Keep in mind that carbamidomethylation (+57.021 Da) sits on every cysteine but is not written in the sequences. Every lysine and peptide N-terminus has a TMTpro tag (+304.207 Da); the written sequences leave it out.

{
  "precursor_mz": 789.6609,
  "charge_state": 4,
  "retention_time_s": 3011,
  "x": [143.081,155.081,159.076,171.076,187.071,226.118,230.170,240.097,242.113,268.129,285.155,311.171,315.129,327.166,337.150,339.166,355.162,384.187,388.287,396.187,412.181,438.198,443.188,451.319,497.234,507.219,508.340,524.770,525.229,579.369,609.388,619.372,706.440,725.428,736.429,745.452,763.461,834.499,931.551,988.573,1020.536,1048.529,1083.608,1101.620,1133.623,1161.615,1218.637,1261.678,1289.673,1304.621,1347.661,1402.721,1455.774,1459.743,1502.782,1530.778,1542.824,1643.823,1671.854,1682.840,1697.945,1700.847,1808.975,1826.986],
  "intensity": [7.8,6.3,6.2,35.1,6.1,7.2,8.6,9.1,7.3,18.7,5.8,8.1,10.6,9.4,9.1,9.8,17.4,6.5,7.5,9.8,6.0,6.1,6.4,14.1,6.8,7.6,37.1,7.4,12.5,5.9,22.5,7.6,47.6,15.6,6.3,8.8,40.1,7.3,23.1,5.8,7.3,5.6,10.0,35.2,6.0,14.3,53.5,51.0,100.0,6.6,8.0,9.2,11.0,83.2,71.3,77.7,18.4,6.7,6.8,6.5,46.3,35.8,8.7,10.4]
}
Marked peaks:
internal P(+15.99)G-CO 143.081
internal GP 155.081
internal TG 159.076
internal P(+15.99)G 171.076
internal GE 187.071
internal GPA 226.118
internal GAP(+15.99) 242.113
internal P(+15.99)GP 268.129
internal GSP(+15.99)G 315.129
internal AGPT 327.166
internal AP(+15.99)GP 339.166
internal P(+15.99)GAP(+15.99) 355.162
internal P(+15.99)GPAG 396.187
internal P(+15.99)GAP(+15.99)G 412.181
internal P(+15.99)GPP(+15.99)G 438.198
y1 451.319
y2 508.340
b8++ 524.770
internal P(+15.99)GPP(+15.99)GS 525.229
y3 609.388
y4 706.440
y5-H2O 745.452
y5 763.461
y6 834.499
y7 931.551
y8 988.573
a8 1020.536
b8 1048.529
y9-H2O 1083.608
y9 1101.620
a9 1133.623
b9 1161.615
b10 1218.637
a11 1261.678
b11 1289.673
b12 1402.721
y13 1455.774
b13 1459.743
a14 1502.782
b14 1530.778
b15 1643.823
b16-H2O 1682.840
b16 1700.847
Peptide matches: {"GDRGETGALGAP(+15.99)GAP(+15.99)GPP(+15.99)GSP(+15.99)GPAGPTGK": "70%"}

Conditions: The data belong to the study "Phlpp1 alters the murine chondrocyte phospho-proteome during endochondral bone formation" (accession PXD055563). The analysed material came from Mus musculus. Experimental condition: material: chondrocytes; extract: total protein (unenriched); fraction: 10. Protein digestion was performed with trypsin. These spectra were measured on Orbitrap Fusion Lumos.